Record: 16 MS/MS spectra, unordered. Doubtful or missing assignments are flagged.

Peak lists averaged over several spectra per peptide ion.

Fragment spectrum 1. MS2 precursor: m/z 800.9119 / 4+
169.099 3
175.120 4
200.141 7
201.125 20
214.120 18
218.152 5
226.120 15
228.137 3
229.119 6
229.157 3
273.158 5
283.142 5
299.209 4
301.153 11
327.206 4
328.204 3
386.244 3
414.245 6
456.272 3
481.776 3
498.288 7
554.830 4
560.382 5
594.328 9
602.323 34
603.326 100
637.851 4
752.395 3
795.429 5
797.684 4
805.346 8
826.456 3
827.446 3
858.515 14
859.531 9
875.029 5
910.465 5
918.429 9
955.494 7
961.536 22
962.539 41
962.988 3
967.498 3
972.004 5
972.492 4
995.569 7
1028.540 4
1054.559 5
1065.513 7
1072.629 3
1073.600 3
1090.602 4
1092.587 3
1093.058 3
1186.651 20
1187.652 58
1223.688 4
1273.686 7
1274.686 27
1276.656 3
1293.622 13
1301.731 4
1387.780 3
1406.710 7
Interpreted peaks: 201.125 a2, 229.119 b2, 327.206 int(QVV), 560.382 y5, 594.328 y10^2, 827.446 b8, 859.531 y7, 910.465 y16^2, 955.494 b9, 1054.559 b10, 1065.513 y19-NH3^2, 1072.629 y9, 1187.652 y10, 1301.731 y11
Hits:
  DIANVKGEQVVN[Deamidated]IGSQDMNDNVWLTLAKK (prob. 0.80)
  DIANVKGEQVVNIGSQDMN[Deamidated]DNVWLTLAKK (prob. 0.05)
The doubt is over which residue is modified.
Source protein: L-asparaginase 2 (ansB, P00805)

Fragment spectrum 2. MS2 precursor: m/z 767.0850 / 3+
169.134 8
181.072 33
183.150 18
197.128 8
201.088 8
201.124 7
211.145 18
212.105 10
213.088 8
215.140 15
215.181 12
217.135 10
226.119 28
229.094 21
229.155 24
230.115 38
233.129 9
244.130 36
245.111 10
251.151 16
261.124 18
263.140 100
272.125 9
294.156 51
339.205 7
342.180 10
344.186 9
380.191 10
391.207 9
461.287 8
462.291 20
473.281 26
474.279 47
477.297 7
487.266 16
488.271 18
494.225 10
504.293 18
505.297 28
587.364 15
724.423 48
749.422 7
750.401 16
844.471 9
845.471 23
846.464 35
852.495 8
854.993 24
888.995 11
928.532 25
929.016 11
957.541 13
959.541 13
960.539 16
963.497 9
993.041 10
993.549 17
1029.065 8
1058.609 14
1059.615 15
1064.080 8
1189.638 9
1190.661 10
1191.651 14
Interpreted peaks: 226.119 b3-H2O, 244.130 b3, 846.464 y17-NH3^2, 854.993 y17^2, 928.532 y18^2, 993.041 y19^2, 993.549 y10-H2O, 1064.080 y21^2
Hits:
  ATAAEFGIELTAIGELVPARGGR (prob. 0.60)

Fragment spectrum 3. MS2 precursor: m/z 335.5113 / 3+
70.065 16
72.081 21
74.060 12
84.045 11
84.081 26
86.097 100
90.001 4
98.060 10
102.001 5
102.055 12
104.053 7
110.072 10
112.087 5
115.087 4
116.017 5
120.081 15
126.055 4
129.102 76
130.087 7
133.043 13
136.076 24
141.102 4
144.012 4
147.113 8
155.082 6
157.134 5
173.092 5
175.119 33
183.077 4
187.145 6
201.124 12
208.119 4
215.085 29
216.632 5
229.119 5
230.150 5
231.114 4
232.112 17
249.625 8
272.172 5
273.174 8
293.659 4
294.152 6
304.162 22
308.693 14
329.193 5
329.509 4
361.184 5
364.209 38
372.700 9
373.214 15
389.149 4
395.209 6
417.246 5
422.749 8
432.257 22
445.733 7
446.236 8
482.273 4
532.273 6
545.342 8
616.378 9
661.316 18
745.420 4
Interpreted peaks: 72.081 Imm-V, 84.045 Imm-E-H2O, 84.081 Imm-K-NH3, 86.097 Imm-L/I, 102.055 Imm-E, 112.087 Imm-R-NH3, 133.043 a1, 175.119 y1, 201.124 int(VE-CO), 208.119 y3-NH3^2, 216.632 y3^2, 229.119 int(VE), 232.112 a2, 273.174 y4^2, 304.162 y2, 308.693 y5^2, 329.509 precursor-H2O^3, 364.209 y6-H2O^2, 373.214 y6^2, 389.149 b3, 422.749 y7^2, 432.257 y3, 545.342 y4, 616.378 y5, 745.420 y6
Hits:
  C[Carbamidomethyl]VEALKER (prob. 0.99)
Chemical formula: C41H73N13O14S
Backbone bonds with an ion: 7 of 7
Source protein: Phenylalanine--tRNA ligase beta subunit (pheT, P07395)

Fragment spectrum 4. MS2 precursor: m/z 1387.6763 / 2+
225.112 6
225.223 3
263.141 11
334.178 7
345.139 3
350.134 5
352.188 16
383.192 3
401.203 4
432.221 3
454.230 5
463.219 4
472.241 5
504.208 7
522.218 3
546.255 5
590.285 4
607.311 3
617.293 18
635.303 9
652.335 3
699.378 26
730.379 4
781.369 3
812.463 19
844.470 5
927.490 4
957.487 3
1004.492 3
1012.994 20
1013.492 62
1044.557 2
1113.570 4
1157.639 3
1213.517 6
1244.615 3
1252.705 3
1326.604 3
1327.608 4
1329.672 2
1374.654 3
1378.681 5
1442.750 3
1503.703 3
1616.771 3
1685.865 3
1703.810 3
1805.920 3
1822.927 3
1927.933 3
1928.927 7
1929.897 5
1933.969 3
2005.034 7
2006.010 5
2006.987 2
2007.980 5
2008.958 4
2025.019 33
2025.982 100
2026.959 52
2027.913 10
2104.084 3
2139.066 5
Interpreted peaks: 617.293 y5-NH3, 730.379 y6-NH3, 844.470 y7, 1044.557 y9, 1157.639 y10, 1378.681 precursor-H2O^2, 1805.920 y15-H2O, 2027.913 b17
Hits:
  DHLLDELDHN[Deamidated]WEVLAEPIQTVMR (prob. 0.60)
  IDM[Oxidation]QETIDETLDFFLRTVDLTDK (prob. 0.10)
Another sequence also explains some of the peaks.

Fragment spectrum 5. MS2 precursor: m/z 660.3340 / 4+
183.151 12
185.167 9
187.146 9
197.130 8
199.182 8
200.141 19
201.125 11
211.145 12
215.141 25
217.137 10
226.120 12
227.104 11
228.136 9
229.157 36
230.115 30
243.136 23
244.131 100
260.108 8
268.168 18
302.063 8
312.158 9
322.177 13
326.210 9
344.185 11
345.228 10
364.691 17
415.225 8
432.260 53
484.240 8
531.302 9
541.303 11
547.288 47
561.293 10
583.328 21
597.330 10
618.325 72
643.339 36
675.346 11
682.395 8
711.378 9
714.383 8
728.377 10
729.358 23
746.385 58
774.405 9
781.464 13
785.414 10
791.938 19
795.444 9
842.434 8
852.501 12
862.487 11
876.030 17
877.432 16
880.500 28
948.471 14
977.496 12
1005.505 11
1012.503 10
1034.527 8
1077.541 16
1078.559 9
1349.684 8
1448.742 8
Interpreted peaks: 268.168 b3-H2O, 344.185 int(TLE), 345.228 y3, 364.691 y7-H2O^2, 415.225 b4, 432.260 y4, 484.240 b5-H2O, 547.288 y5, 597.330 b6-H2O, 618.325 y6, 675.346 b12^2, 728.377 y7-H2O, 729.358 y7-NH3, 746.385 y7, 877.432 y8, 948.471 y9, 977.496 b9, 1012.503 y18^2, 1078.559 b10, 1349.684 b12, 1448.742 b13
Hits:
  ATLESIAYQTRDVLEAMQADSGIR (prob. 0.99)
Chemical formula: C111H184N32O40S
Backbone bonds with an ion: 13 of 23
Source protein: Glycerol kinase (glpK, P0A6F3)

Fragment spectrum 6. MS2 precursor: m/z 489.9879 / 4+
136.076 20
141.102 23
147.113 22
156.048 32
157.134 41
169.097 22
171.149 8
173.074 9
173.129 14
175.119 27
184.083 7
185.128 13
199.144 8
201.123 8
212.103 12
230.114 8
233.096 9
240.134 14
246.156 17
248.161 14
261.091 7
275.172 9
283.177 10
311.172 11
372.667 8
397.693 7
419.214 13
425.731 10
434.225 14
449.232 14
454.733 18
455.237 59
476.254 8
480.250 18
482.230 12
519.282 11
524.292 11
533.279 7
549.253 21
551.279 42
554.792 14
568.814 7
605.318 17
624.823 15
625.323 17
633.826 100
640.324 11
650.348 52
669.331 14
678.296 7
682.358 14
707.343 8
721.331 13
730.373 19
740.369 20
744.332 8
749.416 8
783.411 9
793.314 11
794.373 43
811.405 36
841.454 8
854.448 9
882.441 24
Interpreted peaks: 136.076 Imm-Y, 147.113 y1, 248.161 y2, 434.225 y4, 524.292 b5, 533.279 b9^2, 549.253 y5, 640.324 b11^2, 678.296 y6, 744.332 y13-NH3^2
Hits:
  AQRPAKYSYVDEN[Deamidated]GETK (prob. 0.90)
Chemical formula: C84H129N23O31
Backbone bonds with an ion: 7 of 16
Source protein: DNA-binding protein H-NS (hns, P0ACF8)

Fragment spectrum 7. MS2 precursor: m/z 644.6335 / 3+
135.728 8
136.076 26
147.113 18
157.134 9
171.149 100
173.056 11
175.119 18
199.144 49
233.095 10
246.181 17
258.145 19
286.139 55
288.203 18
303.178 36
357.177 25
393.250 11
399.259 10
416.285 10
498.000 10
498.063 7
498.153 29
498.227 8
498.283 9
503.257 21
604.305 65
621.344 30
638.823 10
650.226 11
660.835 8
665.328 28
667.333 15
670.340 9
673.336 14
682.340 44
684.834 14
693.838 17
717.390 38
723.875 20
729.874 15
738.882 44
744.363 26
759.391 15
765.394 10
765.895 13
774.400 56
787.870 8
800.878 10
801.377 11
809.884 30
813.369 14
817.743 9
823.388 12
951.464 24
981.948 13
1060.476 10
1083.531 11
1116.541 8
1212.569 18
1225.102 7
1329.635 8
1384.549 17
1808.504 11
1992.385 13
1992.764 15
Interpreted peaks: 136.076 Imm-Y, 173.056 b2, 175.119 y1, 258.145 a3, 286.139 b3, 303.178 y2, 357.177 b4, 503.257 y4, 604.305 y5, 717.390 y6
Hits:
  DGLALS[Phospho]SRN[Deamidated]GYLTAEQR (prob. 0.40)
  DGLALSS[Phospho]RN[Deamidated]GYLTAEQR (prob. 0.35)
  DGLALSSRN[Deamidated]GY[Phospho]LTAEQR (prob. 0.25)
The doubt is over which residue is modified.
Source protein: Pantothenate synthetase (panC, P31663)

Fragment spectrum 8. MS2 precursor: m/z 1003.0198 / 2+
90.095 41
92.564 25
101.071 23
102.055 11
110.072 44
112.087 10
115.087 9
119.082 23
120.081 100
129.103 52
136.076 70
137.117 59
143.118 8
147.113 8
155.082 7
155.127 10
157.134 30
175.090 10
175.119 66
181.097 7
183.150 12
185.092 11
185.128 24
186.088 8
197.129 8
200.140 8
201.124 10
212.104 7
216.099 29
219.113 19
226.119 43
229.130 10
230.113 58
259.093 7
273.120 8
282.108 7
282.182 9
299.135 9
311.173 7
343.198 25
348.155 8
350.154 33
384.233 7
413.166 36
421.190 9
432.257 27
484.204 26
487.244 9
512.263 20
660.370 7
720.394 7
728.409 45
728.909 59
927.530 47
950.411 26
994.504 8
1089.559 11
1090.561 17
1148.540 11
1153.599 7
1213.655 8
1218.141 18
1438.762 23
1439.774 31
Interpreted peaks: 101.071 Imm-Q, 102.055 Imm-E, 112.087 Imm-R-NH3, 120.081 Imm-F, 175.090 a2, 175.119 y1, 229.130 y2-NH3, 348.155 int(FAE), 350.154 b3, 421.190 b4, 432.257 y4, 660.370 y6, 728.409 y13^2, 728.909 y13^2 iso1, 927.530 y9, 994.504 precursor-NH3^2
Hits:
  CVFAEPQFRPAVVESVAR (prob. 0.90)
Chemical formula: C90H141N25O25S
Backbone bonds with an ion: 7 of 17
Source protein: High-affinity zinc uptake system protein ZnuA (znuA, P39172)

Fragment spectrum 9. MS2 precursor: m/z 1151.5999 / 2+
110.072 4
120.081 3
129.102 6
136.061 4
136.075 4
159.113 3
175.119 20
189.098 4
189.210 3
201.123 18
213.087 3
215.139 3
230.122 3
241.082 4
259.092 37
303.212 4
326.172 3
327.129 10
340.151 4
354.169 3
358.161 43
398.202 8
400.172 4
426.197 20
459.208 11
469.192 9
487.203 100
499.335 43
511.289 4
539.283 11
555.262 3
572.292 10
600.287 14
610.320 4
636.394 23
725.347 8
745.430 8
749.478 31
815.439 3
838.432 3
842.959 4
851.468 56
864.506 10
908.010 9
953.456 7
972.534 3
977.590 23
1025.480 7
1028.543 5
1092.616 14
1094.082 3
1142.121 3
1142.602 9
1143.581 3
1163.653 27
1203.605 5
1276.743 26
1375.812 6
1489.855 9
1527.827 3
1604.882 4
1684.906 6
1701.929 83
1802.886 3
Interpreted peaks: 110.072 Imm-H, 175.119 y1, 201.123 a2, 213.087 int(PD), 241.082 int(EE-H2O), 259.092 int(EE), 303.212 y2, 326.172 int(IPD), 340.151 b3-H2O, 358.161 b3, 459.208 a4, 469.192 b4-H2O, 487.203 b4, 499.335 y4, 572.292 a5, 600.287 b5, 636.394 y5, 749.478 y6, 842.959 y15-H2O^2, 864.506 y7, 977.590 y8, 1028.543 y18-H2O^2, 1092.616 y9, 1094.082 y19^2, 1142.602 precursor-H2O^2, 1163.653 y10, 1276.743 y11, 1375.812 y12, 1684.906 y15-H2O
Hits:
  DLEEIPDN[Deamidated]VIADLDIHPVKR (prob. 0.99)
Chemical formula: C101H164N26O35
Backbone bonds with an ion: 15 of 19
Source protein: Lon protease (lon, P0A9M0)

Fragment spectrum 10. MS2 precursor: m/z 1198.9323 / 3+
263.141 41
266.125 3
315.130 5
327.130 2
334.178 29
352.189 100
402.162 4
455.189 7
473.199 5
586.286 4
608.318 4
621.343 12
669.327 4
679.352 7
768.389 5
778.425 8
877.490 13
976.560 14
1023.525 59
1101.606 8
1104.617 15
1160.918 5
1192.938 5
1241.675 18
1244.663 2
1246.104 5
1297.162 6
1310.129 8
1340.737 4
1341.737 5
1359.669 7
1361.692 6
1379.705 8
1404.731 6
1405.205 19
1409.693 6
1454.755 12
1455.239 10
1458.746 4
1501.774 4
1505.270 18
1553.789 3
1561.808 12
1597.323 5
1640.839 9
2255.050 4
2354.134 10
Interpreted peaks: 266.125 int(HQ), 315.130 b3, 334.178 int(VAY), 402.162 b4, 455.189 b5-H2O, 473.199 b5, 586.286 b6, 608.318 y6, 621.343 y12^2, 669.327 b7-H2O, 679.352 y7, 768.389 b8-H2O, 778.425 y8, 877.490 y9, 976.560 y10, 1104.617 y11, 1192.938 precursor-H2O^3, 1241.675 y12, 1246.104 b23^2, 1297.162 y24^2, 1310.129 b24^2, 1340.737 y13, 1341.737 y13 iso1, 1359.669 b25^2, 1361.692 y25^2, 1405.205 y26^2, 1454.755 y27^2, 1455.239 y27^2 iso1, 1458.746 b27^2, 1505.270 y28^2, 1561.808 y29^2, 1597.323 y30^2, 1640.839 y31^2, 2255.050 b21, 2354.134 b22
Hits:
  DAQSALTVSETTFGRDFN[Deamidated]EALVHQVVVAYAAGAR (prob. 0.90)
Chemical formula: C157H244N44O53
Backbone bonds with an ion: 16 of 33
Source protein: Large ribosomal subunit protein uL4 (rplD, P60723)

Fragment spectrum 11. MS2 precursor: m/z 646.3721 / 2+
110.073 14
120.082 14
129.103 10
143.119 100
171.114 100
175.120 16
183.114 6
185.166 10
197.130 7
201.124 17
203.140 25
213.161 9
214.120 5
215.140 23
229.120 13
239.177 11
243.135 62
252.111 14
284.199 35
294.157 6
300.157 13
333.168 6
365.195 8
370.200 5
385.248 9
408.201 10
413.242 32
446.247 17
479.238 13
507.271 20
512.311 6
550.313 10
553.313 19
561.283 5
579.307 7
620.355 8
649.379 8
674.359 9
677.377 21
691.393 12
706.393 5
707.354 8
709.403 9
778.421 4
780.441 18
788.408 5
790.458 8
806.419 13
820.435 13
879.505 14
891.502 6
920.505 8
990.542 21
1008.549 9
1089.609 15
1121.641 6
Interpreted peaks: 110.073 Imm-H, 143.119 a2, 171.114 b2, 185.166 int(VL-CO), 201.124 int(EV-CO), 203.140 y2, 213.161 int(VL), 214.120 int(NV), 215.140 int(LE-CO), 229.120 int(EV), 243.135 int(LE), 252.111 int(HN), 284.199 b3, 294.157 int(GVH), 300.157 int(EVA), 365.195 int(AGVH), 385.248 a4, 408.201 int(GVHN), 413.242 b4, 512.311 b5, 553.313 y5, 709.403 y7, 780.441 y8, 879.505 y9, 990.542 b10, 1008.549 y10, 1089.609 b11, 1121.641 y11
Hits:
  AVLEVAGVHNVLA (prob. 0.99)
Chemical formula: C58H98N16O17
Backbone bonds with an ion: 8 of 12
Source protein: Small ribosomal subunit protein uS5 (rpsE, P0A7W1)

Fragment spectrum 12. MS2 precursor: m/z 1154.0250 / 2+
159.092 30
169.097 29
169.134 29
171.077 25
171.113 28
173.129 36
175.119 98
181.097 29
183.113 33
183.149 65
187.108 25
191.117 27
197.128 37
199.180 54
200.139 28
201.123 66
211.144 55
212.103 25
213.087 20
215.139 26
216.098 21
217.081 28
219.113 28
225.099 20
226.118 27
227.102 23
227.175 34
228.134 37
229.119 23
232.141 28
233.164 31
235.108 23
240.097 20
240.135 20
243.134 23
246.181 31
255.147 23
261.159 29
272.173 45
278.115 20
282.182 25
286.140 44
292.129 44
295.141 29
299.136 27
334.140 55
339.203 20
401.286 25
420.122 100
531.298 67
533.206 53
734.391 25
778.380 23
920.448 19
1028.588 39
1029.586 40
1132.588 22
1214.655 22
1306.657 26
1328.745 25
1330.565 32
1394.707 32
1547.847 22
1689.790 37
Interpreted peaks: 246.181 y2, 420.122 b3, 533.206 b4
Hits:
  C[Pyro-carbamidomethyl]EFLYQQSHFFEN[Deamidated]SFLVK (prob. 0.60)

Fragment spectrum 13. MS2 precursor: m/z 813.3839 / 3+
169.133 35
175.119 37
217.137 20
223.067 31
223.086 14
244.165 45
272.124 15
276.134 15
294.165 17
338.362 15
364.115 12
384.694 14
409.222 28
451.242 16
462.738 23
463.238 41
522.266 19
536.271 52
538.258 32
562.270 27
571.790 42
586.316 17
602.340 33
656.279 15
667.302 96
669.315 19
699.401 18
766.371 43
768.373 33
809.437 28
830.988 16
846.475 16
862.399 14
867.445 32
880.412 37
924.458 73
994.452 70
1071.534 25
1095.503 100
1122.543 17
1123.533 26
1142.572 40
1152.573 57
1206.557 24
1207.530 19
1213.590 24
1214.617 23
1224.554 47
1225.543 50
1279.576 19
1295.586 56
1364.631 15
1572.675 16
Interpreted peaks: 175.119 y1, 272.124 int(AAE), 276.134 int(GFA), 294.165 int(HR), 384.694 b6^2, 409.222 y3, 462.738 b8^2, 536.271 b9^2, 538.258 y4, 571.790 b10^2, 667.302 y5, 669.315 b5, 766.371 y6, 768.373 b6, 862.399 y7-H2O, 867.445 b7, 880.412 y7, 924.458 b8, 1071.534 b9, 1142.572 b10, 1207.530 y10-H2O, 1213.590 b11, 1225.543 y10
Hits:
  DHRPYVVGFAAETN[Deamidated]NVEEYAR (prob. 0.90)
  DHRPYVVGFAAETNN[Deamidated]VEEYAR (prob. 0.10)
The doubt is over which residue is modified.
Chemical formula: C107H156N30O36
Backbone bonds with an ion: 13 of 20
Source protein: Coenzyme A biosynthesis bifunctional protein CoaBC (coaBC, P0ABQ0)

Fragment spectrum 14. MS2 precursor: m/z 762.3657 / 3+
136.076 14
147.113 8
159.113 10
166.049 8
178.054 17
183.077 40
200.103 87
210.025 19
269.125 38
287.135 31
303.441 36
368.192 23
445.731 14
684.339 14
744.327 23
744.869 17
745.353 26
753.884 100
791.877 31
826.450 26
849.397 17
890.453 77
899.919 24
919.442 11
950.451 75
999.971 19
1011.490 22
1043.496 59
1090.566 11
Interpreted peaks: 136.076 Imm-Y, 147.113 y1, 183.077 b2-NH3, 200.103 b2, 269.125 b3-H2O, 287.135 b3, 368.192 b4-H2O, 445.731 y7^2, 684.339 y12^2, 791.877 y14^2, 826.450 y7-CH4SO, 849.397 y15^2, 890.453 y7, 899.919 y16^2, 950.451 y17^2, 999.971 y18^2, 1011.490 y19-CH4SO^2, 1043.496 y19^2, 1090.566 y9
Hits:
  AQSVTTDSQGGYTVPTQM[Oxidation]RNK (prob. 0.99)
Chemical formula: C93H153N29O36S
Backbone bonds with an ion: 10 of 20

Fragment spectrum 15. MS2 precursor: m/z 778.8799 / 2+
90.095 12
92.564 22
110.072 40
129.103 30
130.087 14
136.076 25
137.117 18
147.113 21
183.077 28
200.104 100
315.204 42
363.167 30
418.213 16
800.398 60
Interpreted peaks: 110.072 Imm-H, 129.103 y1-H2O, 130.087 y1-NH3, 136.076 Imm-Y, 147.113 y1, 183.077 b2-NH3, 200.104 b2, 315.204 y3, 363.167 b3, 418.213 y4, 800.398 y8
Hits:
  AQYVASHPGEVCPAK (prob. 0.90)
Chemical formula: C68H105N19O21S
Backbone bonds with an ion: 6 of 14
Source protein: Alkyl hydroperoxide reductase C (ahpC, P0AE08)

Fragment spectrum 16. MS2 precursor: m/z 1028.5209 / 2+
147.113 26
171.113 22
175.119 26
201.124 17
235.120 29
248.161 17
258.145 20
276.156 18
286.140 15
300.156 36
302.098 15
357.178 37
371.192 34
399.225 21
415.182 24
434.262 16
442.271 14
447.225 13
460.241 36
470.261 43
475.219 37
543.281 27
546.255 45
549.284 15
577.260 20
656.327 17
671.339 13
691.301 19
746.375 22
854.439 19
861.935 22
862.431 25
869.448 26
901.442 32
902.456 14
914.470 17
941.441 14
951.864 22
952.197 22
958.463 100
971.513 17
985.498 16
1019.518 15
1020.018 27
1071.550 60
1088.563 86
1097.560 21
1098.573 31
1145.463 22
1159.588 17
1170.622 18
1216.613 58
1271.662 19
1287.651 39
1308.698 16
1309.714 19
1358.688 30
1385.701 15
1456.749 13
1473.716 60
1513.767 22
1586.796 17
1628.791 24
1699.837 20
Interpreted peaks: 147.113 y1, 201.124 a2, 258.145 y2-H2O, 276.156 y2, 543.281 b5, 577.260 y4, 671.339 b7, 691.301 y5, 901.442 y7, 902.456 y7 iso1, 914.470 y17^2, 941.441 y8-NH3, 958.463 y8, 985.498 b10, 1019.518 precursor-H2O^2, 1020.018 precursor-NH3^2, 1071.550 y9, 1098.573 b11, 1170.622 y10, 1271.662 y11, 1385.701 y12, 1456.749 y13, 1513.767 y14, 1628.791 y15, 1699.837 y16
Hits:
  DLKAN[Deamidated]GANTVIGPLNWDEK (prob. 0.99)
Chemical formula: C90H142N24O31
Backbone bonds with an ion: 15 of 18
Source protein: Leucine-specific-binding protein (livK, P04816)

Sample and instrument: This one is from Escherichia coli. Peptides were fragmented with HCD.